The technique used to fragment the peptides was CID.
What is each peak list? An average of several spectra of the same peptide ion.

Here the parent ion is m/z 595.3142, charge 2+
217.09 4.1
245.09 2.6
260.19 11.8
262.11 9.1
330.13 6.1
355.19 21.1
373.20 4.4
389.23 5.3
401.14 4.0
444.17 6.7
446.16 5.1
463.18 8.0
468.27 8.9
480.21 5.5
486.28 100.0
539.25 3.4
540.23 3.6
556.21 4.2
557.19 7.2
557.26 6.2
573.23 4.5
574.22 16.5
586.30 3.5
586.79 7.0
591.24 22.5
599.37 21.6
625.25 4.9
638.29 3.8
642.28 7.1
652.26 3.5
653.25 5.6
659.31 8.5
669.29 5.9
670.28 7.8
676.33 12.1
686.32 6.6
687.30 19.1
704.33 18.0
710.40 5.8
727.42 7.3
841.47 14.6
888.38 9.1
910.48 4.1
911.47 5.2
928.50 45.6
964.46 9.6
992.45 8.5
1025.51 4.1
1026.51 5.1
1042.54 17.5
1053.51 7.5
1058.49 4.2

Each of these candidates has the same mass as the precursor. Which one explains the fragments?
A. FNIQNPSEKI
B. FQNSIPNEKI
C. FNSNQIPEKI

C

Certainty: 99%
Fragment ions: y4 486.28, y8 928.50, b5 591.24, y5 599.37, int PEK 355.19, b6-NH3 687.30, b6 704.33, y9 1042.54, b5-NH3 574.22, y7 841.47, a6 676.33, y2 260.19, b2 262.11, y4-H2O 468.27, b4 463.18, y6 727.42, precursor-NH3^2 586.79, int NSNQ 444.17, b6-H2O 686.32, int SNQ 330.13, y6-NH3 710.40, y3 389.23, y8-NH3 911.47, b4-NH3 446.16, y9-NH3 M+1 1026.51, b5-H2O 573.23, b9 1058.49, y8-H2O 910.48, y9-NH3 1025.51, precursor-H2O^2 586.30, b2-NH3 245.09